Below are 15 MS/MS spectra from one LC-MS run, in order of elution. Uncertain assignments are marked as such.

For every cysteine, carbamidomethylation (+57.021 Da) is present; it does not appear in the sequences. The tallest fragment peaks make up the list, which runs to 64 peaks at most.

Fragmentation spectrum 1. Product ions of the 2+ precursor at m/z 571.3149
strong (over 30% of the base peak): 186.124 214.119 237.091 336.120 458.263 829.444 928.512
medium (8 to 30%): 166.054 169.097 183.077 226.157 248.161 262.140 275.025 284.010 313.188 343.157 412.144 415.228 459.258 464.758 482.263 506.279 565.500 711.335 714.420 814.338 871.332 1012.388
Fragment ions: 262.140: y2; 458.263: y4; 714.420: y6; 829.444: y7; 415.228: y7++; 928.512: y8; 464.758: y8++; 214.119: b2; 313.188: b3; 186.124: a2; 226.157: int KP
Assignment: NVVDQKPVDK (high)
Mods: none | Elemental formula: C49H84N14O17 | Mass error: +1.2 ppm | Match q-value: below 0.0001 | Organism: Aquifex aeolicus

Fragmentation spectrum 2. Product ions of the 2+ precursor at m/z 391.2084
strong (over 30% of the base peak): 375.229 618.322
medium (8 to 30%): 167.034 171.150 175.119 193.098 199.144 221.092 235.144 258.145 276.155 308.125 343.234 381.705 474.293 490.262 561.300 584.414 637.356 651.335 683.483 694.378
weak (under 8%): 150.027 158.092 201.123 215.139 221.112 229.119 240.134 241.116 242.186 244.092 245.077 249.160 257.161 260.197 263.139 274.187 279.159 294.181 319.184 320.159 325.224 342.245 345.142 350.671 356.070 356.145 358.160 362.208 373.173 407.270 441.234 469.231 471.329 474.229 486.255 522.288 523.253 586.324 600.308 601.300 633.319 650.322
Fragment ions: 276.155: y2; 375.229: y3; 474.293: y4; 637.356: y5; 319.184: y5++; 694.378: y6; 308.125: b3; 258.145: y2-H2O; 320.159: int GYV; 362.208: int YVV
Assignment: SGYVVEK (high)
Mods: none | Elemental formula: C35H56N8O12 | Mass error: +0.6 ppm | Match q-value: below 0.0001 | Organism: Aquifex aeolicus

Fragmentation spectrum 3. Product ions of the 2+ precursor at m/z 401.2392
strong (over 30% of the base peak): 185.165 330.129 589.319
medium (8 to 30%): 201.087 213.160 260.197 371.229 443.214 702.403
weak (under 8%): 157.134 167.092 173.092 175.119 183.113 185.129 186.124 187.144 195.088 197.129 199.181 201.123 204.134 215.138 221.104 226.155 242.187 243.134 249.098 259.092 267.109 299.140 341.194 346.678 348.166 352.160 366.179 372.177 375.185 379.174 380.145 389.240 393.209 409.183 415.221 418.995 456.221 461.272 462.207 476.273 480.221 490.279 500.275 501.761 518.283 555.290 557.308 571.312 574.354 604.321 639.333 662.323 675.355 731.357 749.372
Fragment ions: 260.197: y2; 389.240: y3; 518.283: y4; 589.319: y5; 702.403: y6; 213.160: b2; 242.187: y2-H2O; 371.229: y3-H2O; 500.275: y4-H2O; 571.312: y5-H2O; 185.165: a2; 157.134: int LA-CO; 173.092: int AE-CO; 185.129: int LA; 201.087: int AE; 215.138: int EL-CO; 243.134: int EL; 259.092: int EE; 330.129: int AEE; 372.177: int EEL; 443.214: int LAEE
Assignment: VLAEELK (medium); or VIAEEIK (very low)
These differ only by I and L, which have the same mass.
Another precursor seems to contribute: EHVNVGTIGHVDHGK (4+, m/z 400.46): 204.134: y2; 267.109: b2; 341.194: y3; 366.179: b3; 456.221: y4; 480.221: b4; 555.290: y5; 749.372: y7

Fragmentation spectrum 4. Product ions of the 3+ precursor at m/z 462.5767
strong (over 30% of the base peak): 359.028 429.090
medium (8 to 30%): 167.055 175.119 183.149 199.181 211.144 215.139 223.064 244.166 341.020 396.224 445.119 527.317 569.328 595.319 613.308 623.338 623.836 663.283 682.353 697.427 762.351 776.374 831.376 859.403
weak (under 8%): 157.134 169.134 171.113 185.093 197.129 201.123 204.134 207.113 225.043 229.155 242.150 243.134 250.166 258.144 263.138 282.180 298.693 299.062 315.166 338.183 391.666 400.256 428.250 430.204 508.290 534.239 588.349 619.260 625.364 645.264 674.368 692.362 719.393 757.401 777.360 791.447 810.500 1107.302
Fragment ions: 534.239: y4; 663.283: y5; 762.351: y6; 859.403: y7; 430.204: y7++; 315.166: b3; 428.250: b4; 527.317: b5; 258.144: y2-H2O; 400.256: a4
Assignment: GKEIVPVEEEEK (fairly high)
Mods: none | Elemental formula: C60H100N14O23 | Mass error: -0.2 ppm | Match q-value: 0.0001 | Organism: Aquifex aeolicus

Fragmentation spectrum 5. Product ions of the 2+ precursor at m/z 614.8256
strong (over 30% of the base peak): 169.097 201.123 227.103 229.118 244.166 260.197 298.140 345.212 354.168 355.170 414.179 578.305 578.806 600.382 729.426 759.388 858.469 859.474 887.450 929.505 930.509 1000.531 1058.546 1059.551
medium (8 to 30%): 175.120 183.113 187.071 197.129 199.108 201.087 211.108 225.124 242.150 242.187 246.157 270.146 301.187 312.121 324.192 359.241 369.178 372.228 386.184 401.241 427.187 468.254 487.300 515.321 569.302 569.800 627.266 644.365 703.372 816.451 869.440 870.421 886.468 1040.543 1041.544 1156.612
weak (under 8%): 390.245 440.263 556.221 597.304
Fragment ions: 244.166: y2; 345.212: y3; 515.321: y5; 644.365: y6; 759.388: y7; 887.450: y8; 1000.531: y9; 229.118: b2; 869.440: y8-H2O; 870.421: y8-NH3; 211.108: b2-H2O; 324.192: b3-H2O; 201.123: a2
Assignment: EVLQDEGITPK (high)
Mods: none | Elemental formula: C53H89N13O20 | Mass error: +1.6 ppm | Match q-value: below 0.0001 | Organism: Aquifex aeolicus

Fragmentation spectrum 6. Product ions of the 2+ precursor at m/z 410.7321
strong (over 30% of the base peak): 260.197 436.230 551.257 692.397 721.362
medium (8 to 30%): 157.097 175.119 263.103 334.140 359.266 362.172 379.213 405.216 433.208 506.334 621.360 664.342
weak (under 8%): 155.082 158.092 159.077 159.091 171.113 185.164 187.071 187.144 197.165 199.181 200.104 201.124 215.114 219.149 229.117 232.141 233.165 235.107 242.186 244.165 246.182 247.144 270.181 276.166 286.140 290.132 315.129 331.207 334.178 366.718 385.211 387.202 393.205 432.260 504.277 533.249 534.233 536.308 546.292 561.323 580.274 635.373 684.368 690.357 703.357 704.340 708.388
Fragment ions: 260.197: y2; 359.266: y3; 506.334: y4; 621.360: y5; 692.397: y6; 200.104: b3; 315.129: b4; 242.186: y2-H2O; 334.140: int ADF; 362.172: int DFV; 433.208: int ADFV
Assignment: GAADFVLK (high)
Mods: none | Elemental formula: C38H61N9O11 | Mass error: +0.7 ppm | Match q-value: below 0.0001 | Organism: Aquifex aeolicus

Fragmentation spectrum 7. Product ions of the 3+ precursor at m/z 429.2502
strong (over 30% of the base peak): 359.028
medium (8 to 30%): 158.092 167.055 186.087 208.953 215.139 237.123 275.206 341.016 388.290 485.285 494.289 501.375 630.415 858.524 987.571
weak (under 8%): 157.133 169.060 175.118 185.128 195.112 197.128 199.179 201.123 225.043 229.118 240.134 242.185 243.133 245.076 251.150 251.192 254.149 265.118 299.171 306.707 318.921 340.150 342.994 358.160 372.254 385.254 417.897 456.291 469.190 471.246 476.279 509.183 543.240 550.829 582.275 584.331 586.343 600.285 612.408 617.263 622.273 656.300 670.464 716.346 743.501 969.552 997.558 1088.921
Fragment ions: 275.206: y2; 388.290: y3; 501.375: y4; 251.192: y4++; 630.415: y5; 743.501: y6; 372.254: y6++; 858.524: y7; 987.571: y8; 494.289: y8++; 550.829: y9++; 586.343: y10++; 186.087: b2; 299.171: b3; 543.240: b5; 612.408: y5-H2O; 306.707: y5-H2O++; 969.552: y8-H2O; 485.285: y8-H2O++; 169.060: b2-NH3; 158.092: a2; 340.150: int IED-H2O; 358.160: int IED; 471.246: int IEDL
Assignment: NAIEDLELLKK (high)
Mods: none | Elemental formula: C57H100N14O19 | Mass error: -0.1 ppm | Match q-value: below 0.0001 | Organism: Aquifex aeolicus

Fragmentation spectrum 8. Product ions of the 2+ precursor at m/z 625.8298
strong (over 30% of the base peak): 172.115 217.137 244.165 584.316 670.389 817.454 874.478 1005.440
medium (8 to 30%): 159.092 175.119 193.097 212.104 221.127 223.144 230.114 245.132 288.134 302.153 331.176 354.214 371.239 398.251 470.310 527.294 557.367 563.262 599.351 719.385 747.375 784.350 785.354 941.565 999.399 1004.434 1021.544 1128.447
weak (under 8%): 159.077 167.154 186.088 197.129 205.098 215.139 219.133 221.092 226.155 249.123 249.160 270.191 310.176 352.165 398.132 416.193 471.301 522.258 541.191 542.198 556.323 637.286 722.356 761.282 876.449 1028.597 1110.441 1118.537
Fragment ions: 175.119: y1; 371.239: y3; 470.310: y4; 599.351: y5; 670.389: y6; 817.454: y7; 874.478: y8; 1021.544: y9; 230.114: b3; 354.214: y3-NH3; 212.104: b3-H2O; 416.193: b5-H2O; 563.262: b6-H2O; 352.165: int FGF
Assignment: AGTFGFAEVPVR (high)
Mods: none | Elemental formula: C58H87N15O16 | Mass error: -0.4 ppm | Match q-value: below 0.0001 | Organism: Aquifex aeolicus
Another precursor seems to contribute: MIGYFDYDPK (2+, m/z 624.78): 244.165: y2; 245.132: b2; 302.153: b3; 522.258: y4; 637.286: y5; 784.350: y6; 1004.434: y8

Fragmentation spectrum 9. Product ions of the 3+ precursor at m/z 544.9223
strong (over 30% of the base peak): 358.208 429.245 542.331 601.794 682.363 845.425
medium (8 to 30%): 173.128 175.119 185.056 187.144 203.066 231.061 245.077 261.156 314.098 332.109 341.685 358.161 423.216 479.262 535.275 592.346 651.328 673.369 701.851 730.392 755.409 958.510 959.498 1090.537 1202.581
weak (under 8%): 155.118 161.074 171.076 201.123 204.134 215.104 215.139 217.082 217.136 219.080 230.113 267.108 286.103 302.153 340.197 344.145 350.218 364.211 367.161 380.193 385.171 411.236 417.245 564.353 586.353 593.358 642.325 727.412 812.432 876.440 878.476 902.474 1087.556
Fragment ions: 175.119: y1; 417.245: y3; 682.363: y5; 341.685: y5++; 845.425: y6; 423.216: y6++; 958.510: y7; 1087.556: y8; 1202.581: y9; 601.794: y9++; 651.328: y10++; 701.851: y11++; 231.061: b2; 332.109: b3; 535.275: y8-H2O++; 642.325: y10-H2O++; 314.098: b3-H2O; 203.066: a2; 344.145: int VDE; 358.161: int DEL
Assignment: DDTVDELYHQLER (high)
Mods: none | Elemental formula: C69H105N19O27 | Mass error: +1.4 ppm | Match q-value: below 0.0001 | Organism: Aquifex aeolicus

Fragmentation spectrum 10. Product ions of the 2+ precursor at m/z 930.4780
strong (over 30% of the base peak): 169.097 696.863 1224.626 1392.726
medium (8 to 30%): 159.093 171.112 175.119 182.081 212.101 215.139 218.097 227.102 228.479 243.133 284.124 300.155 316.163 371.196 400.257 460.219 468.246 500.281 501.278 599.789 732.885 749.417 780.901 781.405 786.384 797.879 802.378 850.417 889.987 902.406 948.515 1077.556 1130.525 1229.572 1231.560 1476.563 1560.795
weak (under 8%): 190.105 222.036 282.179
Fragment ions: 400.257: y4; 749.417: y7; 948.515: y9; 1077.556: y10; 1224.626: y11; 1392.726: y13; 696.863: y13++; 1560.795: y15; 780.901: y15++; 171.112: b2; 300.155: b3; 468.246: b5; 169.097: int PA; 227.102: int EP; 284.124: int GEP; 316.163: int PAF; 781.405: y15++ M+1
Assignment: LGEPAPAFEAQTTFGPVK (fairly high)
Mods: none | Elemental formula: C86H130N20O26 | Mass error: -2.7 ppm | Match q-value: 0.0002 | Organism: Aquifex aeolicus

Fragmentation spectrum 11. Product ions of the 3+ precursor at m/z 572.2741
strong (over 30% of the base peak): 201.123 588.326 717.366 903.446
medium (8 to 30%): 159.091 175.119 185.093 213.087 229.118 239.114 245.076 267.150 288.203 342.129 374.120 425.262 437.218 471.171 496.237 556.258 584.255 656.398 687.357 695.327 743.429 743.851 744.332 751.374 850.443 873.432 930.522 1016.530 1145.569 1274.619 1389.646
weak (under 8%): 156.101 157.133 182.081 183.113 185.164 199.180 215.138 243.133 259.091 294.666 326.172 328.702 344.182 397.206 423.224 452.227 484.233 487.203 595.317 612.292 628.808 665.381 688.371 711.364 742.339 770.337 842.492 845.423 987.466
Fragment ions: 175.119: y1; 288.203: y2; 425.262: y3; 588.326: y4; 294.666: y4++; 717.366: y5; 903.446: y6; 452.227: y6++; 1016.530: y7; 1145.569: y8; 1274.619: y9; 1389.646: y10; 695.327: y10++; 743.851: y11++; 496.237: y11+++; 229.118: b2; 326.172: b3; 628.808: y9-H2O++; 201.123: a2; 185.093: int PD-CO; 213.087: int PD; 215.138: int EL-CO; 243.133: int EL; 245.076: int DE; 259.091: int EE; 342.129: int PDE; 374.120: int DEE; 471.171: int PDEE; 487.203: int DEEL; 584.255: int PDEEL; 770.337: int PDEELW; 159.091: immonium W
Assignment: DIPDEELWEYHIR (high)
Mods: none | Elemental formula: C78H111N19O25 | Mass error: +0.4 ppm | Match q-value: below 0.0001 | Organism: Aquifex aeolicus

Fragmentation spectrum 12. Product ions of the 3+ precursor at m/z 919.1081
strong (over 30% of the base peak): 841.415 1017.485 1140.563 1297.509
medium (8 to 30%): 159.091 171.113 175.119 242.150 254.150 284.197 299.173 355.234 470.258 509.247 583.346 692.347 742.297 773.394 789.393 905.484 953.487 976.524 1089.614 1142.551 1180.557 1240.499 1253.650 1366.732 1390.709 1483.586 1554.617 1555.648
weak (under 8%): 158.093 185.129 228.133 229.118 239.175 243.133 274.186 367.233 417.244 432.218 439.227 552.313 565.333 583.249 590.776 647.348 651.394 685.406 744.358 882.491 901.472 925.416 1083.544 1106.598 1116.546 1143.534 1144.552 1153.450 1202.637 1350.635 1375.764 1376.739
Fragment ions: 175.119: y1; 432.218: y4; 692.347: y6; 789.393: y7; 1017.485: y9; 509.247: y9++; 1180.557: y10; 590.776: y10++; 439.227: b5; 552.313: b6; 651.394: b7; 953.487: y9-CH4SO; 1116.546: y10-CH4SO; 976.524: b10-NH3; 158.093: a2
Assignment: NAPGVIVIDNPQNNEYPMPIM[Oxidation]AEGR (low); or NAPGVIVIDNPQNNEYPM[Oxidation]PIMAEGR (low)
Too few site-determining ions to place the modification firmly.
Organism: Aquifex aeolicus

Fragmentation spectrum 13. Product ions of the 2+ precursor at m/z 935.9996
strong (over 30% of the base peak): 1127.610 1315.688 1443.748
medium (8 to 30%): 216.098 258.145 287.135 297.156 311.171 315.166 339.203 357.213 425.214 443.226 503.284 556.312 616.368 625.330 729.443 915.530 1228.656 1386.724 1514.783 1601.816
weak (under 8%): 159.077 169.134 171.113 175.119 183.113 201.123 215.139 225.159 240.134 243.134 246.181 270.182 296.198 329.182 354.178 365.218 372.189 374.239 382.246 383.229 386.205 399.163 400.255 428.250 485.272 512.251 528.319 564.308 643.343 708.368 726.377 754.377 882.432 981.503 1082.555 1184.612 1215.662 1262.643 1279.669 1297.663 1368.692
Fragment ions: 246.181: y2; 374.239: y3; 503.284: y4; 616.368: y5; 729.443: y6; 915.530: y7; 1127.610: y9; 564.308: y9++; 1228.656: y10; 1315.688: y11; 1386.724: y12; 1443.748: y13; 1514.783: y14; 1601.816: y15; 270.182: b3; 357.213: b4; 428.250: b5; 485.272: b6; 556.312: b7; 643.343: b8; 339.203: b4-H2O; 625.330: b8-H2O; 726.377: b9-H2O; 400.255: a5; 159.077: int SA; 171.113: int GI; 183.113: int IS-H2O; 201.123: int IS; 215.139: int IE-CO; 216.098: int SAG; 240.134: int GIS-H2O; 243.134: int IE; 258.145: int GIS; 287.135: int SAGA; 329.182: int GISA; 399.163: int PDW; 512.251: int PDWI; 754.377: int PDWIIE
Assignment: VGISAGASTPDWIIEQVK (high)
Mods: none | Elemental formula: C84H135N21O27 | Mass error: +0.5 ppm | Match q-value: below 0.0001 | Organism: Aquifex aeolicus

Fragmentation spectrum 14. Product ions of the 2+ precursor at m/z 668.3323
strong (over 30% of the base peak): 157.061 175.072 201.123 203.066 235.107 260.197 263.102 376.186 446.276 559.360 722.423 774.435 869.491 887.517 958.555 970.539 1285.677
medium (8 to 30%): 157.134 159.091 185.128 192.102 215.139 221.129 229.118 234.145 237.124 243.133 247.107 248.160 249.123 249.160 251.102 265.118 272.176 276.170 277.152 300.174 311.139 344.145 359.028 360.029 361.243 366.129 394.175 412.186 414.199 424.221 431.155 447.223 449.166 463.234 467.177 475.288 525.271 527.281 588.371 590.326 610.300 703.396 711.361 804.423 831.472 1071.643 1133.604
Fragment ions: 260.197: y2; 446.276: y3; 559.360: y4; 722.423: y5; 869.491: y6; 970.539: y7; 1133.604: y8; 203.066: b2; 366.129: b3; 467.177: b4; 449.166: b4-H2O; 175.072: a2; 394.175: int YTF-H2O; 412.186: int YTF; 424.221: int FYL; 463.234: int YLW; 525.271: int TFYL; 610.300: int FYLW; 159.091: immonium W
Assignment: SDYTFYLWIK (high)
Mods: none | Elemental formula: C67H90N12O17 | Mass error: -3.5 ppm | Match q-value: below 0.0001 | Organism: Aquifex aeolicus
Another precursor seems to contribute: DFIALADLNITK (2+, m/z 667.37): 248.160: y2; 263.102: b2; 361.243: y3; 376.186: b3; 447.223: b4; 475.288: y4; 588.371: y5; 703.396: y6; 774.435: y7; 887.517: y8; 958.555: y9; 1071.643: y10

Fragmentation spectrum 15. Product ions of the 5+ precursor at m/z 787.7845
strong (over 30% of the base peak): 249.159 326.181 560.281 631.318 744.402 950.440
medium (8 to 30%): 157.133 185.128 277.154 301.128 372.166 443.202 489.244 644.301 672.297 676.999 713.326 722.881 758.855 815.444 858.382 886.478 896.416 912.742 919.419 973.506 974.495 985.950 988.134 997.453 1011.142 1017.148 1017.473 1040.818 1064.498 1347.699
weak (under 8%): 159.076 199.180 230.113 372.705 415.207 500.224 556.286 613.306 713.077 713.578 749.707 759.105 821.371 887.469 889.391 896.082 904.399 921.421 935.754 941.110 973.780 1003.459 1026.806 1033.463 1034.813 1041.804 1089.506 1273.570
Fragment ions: 326.181: y3; 489.244: y4; 560.281: y5; 631.318: y6; 744.402: y7; 372.705: y7++; 815.444: y8; 886.478: y9; 973.506: y10; 277.154: b2; 672.297: b5; 997.453: b8; 1273.570: b10; 912.742: b22+++; 950.440: b23+++; 988.134: b24+++; 1017.148: b25+++; 1040.818: b26+++; 1064.498: b27+++; 249.159: a2; 644.301: a5; 157.133: int AL-CO; 159.076: int SA; 185.128: int AL; 230.113: int SAA; 301.128: int YH; 372.166: int AYH; 443.202: int AAYH
Assignment: YLEEHPEVFEYEEHKDKEDFAALISAAIAAYHGL (fairly high)
Mods: none | Elemental formula: C181H260N42O57 | Mass error: +3.1 ppm | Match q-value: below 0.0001 | Organism: Aquifex aeolicus

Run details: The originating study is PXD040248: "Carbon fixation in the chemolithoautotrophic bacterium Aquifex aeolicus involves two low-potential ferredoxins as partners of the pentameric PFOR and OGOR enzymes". The material is from Aquifex aeolicus. Sample details: strain: VF5; material: cells; medium: SME mineral medium with thiosulfate under H2/CO2; time: late exponential phase; extract: total protein extract (5% SDS), S-Trap digestion. Proteins were subjected to digestion with trypsin. Fragmentation: HCD; instrument: Q Exactive.